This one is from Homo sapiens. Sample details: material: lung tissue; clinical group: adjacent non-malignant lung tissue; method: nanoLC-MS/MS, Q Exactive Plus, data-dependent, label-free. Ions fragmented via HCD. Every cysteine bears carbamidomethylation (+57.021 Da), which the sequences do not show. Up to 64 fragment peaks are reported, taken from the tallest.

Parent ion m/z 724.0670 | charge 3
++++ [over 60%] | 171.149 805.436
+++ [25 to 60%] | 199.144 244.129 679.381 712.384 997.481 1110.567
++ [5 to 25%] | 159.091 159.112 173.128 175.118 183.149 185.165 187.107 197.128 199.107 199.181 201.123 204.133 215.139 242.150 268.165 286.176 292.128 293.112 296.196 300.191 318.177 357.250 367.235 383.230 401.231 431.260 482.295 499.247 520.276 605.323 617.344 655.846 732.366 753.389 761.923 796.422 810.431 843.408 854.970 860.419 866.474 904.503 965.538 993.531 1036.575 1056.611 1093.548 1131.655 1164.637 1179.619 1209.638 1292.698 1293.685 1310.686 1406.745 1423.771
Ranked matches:
1) (carb)-YRVVSVLTVLHQDWLNGK [0.90]
PTMs: carbamylation on the N-terminus
Mass error: +4.5 ppm
Backbone bonds with an ion: 15 of 17
Order not shown by the fragments: Y1-R2, G17-K18
Peak identities:
159.09 immonium W
171.15 int. VV-CO
173.13 int. TV-CO
187.11 y2-NH3
197.13 int. LT-H2O
199.14 int. VV
201.12 int. TV
204.13 y2
215.14 int. LT
268.17 int. VVS-H2O
286.18 int. VVS
300.19 int. SVL
318.18 y3
431.26 y4
499.25 y8^2
605.32 y10^2
617.34 y5
655.85 y11^2
712.38 y12^2
732.37 y6
761.92 y13^2
796.42 y14-H2O^2
805.44 y14^2
843.41 y7-NH3
854.97 y15^2
860.42 y7
904.50 y16^2
997.48 y8
1093.55 y9-NH3
1110.57 y9
1209.64 y10
1310.69 y11
1406.75 y12-NH3
1423.77 y12